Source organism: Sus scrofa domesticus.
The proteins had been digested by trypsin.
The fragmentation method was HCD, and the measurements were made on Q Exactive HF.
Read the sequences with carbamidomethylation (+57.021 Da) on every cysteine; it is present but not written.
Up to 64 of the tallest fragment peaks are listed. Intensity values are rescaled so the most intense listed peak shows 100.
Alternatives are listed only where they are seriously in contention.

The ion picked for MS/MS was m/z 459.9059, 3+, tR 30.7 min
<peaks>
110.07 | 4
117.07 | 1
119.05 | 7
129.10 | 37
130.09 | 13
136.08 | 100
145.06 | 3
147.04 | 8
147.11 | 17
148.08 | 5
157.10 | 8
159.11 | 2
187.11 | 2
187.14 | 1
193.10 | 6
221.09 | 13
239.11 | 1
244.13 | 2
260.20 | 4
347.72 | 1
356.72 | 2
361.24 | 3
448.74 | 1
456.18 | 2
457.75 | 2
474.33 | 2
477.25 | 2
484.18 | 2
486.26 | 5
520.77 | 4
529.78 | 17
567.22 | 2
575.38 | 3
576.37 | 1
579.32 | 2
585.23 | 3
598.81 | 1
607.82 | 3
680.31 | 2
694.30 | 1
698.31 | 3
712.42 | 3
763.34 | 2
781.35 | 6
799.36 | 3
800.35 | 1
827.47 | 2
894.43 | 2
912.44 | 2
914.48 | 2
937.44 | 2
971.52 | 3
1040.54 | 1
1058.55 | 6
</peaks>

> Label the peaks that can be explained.
147.11	y1 +K
260.20	y2 +I
361.24	y3 +T
474.33	y4 +L
575.38	y5 +T
356.72	y6 2+ +H
827.47	y7 +D
457.75	y8 2+ +S
971.52	y9 +G
486.26	y9 2+
1058.55	y10 +S
529.78	y10 2+
579.32	y11 2+ +V
607.82	y12 2+ +G
221.09	b2 +YG
129.10	y1-H2O
130.09	y1-NH3
347.72	y6-H2O 2+
448.74	y8-H2O 2+
477.25	y9-H2O 2+
1040.54	y10-H2O
520.77	y10-H2O 2+
193.10	a2
117.07	int. SG-CO
145.06	int. SG
157.10	int. GV
159.11	int. VS-CO
187.11	int. VS
239.11	int. HT
244.13	int. GVS
110.07	immonium H
136.08	immonium Y

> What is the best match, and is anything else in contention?
YGVSGSDHTLTIK (confident)